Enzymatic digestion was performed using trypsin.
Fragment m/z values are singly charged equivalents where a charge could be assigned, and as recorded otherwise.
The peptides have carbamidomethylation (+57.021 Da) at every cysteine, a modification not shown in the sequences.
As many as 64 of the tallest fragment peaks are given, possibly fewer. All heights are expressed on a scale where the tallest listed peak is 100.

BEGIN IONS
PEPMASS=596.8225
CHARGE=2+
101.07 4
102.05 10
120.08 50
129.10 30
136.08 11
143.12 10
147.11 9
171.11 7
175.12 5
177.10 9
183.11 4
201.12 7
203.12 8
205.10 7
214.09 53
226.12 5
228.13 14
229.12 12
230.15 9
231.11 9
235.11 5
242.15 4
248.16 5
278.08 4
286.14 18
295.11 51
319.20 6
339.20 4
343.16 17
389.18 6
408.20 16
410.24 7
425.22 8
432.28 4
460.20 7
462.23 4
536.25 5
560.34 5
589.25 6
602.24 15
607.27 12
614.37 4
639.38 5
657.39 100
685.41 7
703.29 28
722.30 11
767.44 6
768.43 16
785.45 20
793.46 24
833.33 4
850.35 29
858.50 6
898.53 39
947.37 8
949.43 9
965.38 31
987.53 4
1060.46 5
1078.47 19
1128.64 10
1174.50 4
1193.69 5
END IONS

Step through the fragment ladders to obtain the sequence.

In neutral form, the 2+ precursor at m/z 596.8225 has a mass of 1191.630 Da.

Take water plus a proton (19.018) as the start and read the y series from the C-terminus:
y1 147.11: +128.09 = K
y2 248.16: +101.05 = T
y3 319.20: +71.04 = A
y4 432.28: +113.08 = L/I
y ion 560.34: +128.06 = perhaps Q, or A + G (order unknown)
y ion 657.39: +97.05 = P
y ion 785.45: +128.06 = Q
y ion 898.53: +113.08 = L/I
Spacing between the final y ion and MH+: 294.11 = perhaps F + M(+15.99), or M + Y (order unknown)

b-ion series, N-terminus onward, starting at 1.007 (a proton):
b2 295.11: +294.10 = perhaps F + M(+15.99), or M + Y (order unknown)
b3 408.20: +113.09 = L/I
b4 536.25: +128.05 = Q

That gives [gap 294.10]LQP[gap 128.06]LATK; these steps do not settle the rest. Read L as L or I.

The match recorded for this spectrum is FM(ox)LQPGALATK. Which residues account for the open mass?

FM(ox) accounts for the 294.10 gap (calc. 294.104).
GA accounts for the 128.06 gap (calc. 128.059).
Peptide mass: 1191.632 Da (calculated).

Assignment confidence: almost certain
Peak labels: imm Q 101.07, imm F 120.08, y1-H2O 129.10, y1 147.11, int(PGA) 226.12, y2-H2O 230.15, b2-CH4SO 231.11, int(GAL) 242.15, y2 248.16, b2 295.11, y3 319.20, int(LQP) 339.20, int(M(ox)LQ) 389.18, b3 408.20, int(PGALA) 410.24, y4 432.28, b4 536.25, y6 560.34, y7-H2O 639.38, y7 657.39, y8-H2O 767.44, y8-NH3 768.43, y8 785.45, y9 898.53